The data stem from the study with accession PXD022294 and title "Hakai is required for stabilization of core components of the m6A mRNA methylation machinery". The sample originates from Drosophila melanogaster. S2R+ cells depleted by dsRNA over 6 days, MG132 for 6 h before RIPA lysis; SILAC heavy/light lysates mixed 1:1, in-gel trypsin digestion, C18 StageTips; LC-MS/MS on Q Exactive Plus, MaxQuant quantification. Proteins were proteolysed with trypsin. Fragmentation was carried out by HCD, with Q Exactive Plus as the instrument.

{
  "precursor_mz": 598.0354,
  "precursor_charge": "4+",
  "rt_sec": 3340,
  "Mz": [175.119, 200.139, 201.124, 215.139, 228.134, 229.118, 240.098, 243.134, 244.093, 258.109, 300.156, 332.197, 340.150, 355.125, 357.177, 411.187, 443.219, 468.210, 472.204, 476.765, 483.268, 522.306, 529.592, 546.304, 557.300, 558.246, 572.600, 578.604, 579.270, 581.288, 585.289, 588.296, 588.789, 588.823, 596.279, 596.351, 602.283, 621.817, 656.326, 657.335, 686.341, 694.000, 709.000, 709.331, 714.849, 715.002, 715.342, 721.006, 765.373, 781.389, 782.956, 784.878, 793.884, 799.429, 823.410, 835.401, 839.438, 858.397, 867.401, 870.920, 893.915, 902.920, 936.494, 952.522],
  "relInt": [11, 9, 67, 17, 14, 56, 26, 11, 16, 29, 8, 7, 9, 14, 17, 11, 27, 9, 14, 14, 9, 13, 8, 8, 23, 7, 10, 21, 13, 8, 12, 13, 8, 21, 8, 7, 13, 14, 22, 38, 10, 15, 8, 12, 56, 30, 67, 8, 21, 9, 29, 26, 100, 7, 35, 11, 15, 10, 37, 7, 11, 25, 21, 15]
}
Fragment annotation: y1 (175.119) | y3 (443.219) | y4 (558.246) | y5 (686.341) | y6 (799.429) | y9 2+ (557.300) | y10 2+ (621.817) | y11 2+ (657.335) | y12 2+ (714.849) | y13 2+ (765.373) | y14 2+ (793.884) | y14 3+ (529.592) | y15 2+ (867.401) | y15 3+ (578.604) | y16 2+ (902.920) | y16 3+ (602.283) | y19 3+ (721.006) | b2 (229.118) | b3 (357.177) | b4 (472.204) | b5 (585.289) | b6 (656.326) | y14-H2O 2+ (784.878) | y15-CH4SO 2+ (835.401) | y15-H2O 2+ (858.397) | y16-CH4SO 2+ (870.920) | y16-H2O 2+ (893.915) | b3-NH3 (340.150) | a2 (201.124) | int. EQ-H2O (240.098) | int. QD (244.093) | int. EQ (258.109) | int. DLA (300.156)
Proposed sequence: VEQDLAM[+15.9949]GTDAEGEKIKDHMR, very high, 99%
Formula: C97H161N29O37S2
Precursor mass error: +3.1 ppm
Intensity explained: 62%
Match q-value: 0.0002
From protein: Protein ROP (Rop, Q07327)
Measured neutral mass: 2388.112 Da
Residues whose order the peaks leave open: V1-E2, G13-K15, H19-M20